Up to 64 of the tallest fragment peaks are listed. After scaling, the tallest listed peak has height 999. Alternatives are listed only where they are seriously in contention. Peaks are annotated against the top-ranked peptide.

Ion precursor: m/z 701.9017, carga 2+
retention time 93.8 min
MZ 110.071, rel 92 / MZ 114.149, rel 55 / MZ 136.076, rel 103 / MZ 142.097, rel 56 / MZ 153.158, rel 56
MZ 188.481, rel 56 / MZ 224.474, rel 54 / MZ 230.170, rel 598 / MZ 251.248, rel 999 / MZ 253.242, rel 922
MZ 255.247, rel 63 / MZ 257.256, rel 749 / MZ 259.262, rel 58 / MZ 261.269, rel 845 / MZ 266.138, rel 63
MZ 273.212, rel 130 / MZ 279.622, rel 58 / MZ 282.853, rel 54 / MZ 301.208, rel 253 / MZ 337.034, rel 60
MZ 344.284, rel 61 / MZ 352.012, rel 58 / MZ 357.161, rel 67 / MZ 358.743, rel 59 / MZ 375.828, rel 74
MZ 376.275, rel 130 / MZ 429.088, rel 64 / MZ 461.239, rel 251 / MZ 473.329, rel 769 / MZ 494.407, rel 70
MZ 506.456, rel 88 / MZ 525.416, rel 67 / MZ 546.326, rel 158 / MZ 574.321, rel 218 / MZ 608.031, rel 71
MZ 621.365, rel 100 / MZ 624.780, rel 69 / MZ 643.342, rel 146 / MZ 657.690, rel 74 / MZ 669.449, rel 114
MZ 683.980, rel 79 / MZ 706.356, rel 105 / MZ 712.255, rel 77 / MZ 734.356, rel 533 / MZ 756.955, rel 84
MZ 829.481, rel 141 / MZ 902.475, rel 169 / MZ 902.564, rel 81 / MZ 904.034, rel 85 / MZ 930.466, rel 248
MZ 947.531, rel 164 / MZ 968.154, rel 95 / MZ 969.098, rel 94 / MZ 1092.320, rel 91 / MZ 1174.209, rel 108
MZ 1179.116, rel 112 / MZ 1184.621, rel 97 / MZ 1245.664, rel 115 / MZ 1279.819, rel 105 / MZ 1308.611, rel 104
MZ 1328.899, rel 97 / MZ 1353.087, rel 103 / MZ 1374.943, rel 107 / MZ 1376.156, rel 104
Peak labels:
- y2, 473.329
- intact tag, 230.170
- b4, 734.356
- b1, 301.208
- b2, 461.239
- b6, 930.466
- b3, 574.321
- a6, 902.475
- a3, 546.326
- y5, 829.481
- a1, 273.212
- y1, 376.275
- y4, 669.449
- a4, 706.356
- internal C[+57.0215]PV, 357.161
ID: [+229.1629]-AC[+57.0215]LC[+57.0215]PVPK[+229.1629] - secure
Mods: a TMT 6/10/11-plex tag on the N-terminus, carbamidomethylation on C2, carbamidomethylation on C4 and a TMT 6/10/11-plex tag on K8; Monoisotopic mass: 1401.7878 Da; Precursor error: +0.7 ppm; Matched intensity: 35%; Bond coverage: 6 of 7; Source protein: Hemicentin-1 (MGAL_10B014065, A0A8B6EB50); Organism: Mytilus galloprovincialis; Observed mass: 1401.789 Da; Order taken from the database: P5-V6

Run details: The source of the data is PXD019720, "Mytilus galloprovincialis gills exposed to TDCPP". Derived from Mytilus galloprovincialis. Conditions of this sample: run type: fraction series; material: gills; mixed conditions: control, solvent control (acetone) and TDCPP 10 µg/L at 7 and 28 days; extract: high pH reversed-phase peptide fraction; fraction: fraction 7. The peptides come from proteins digested with trypsin. Instrument used: LTQ Orbitrap Elite.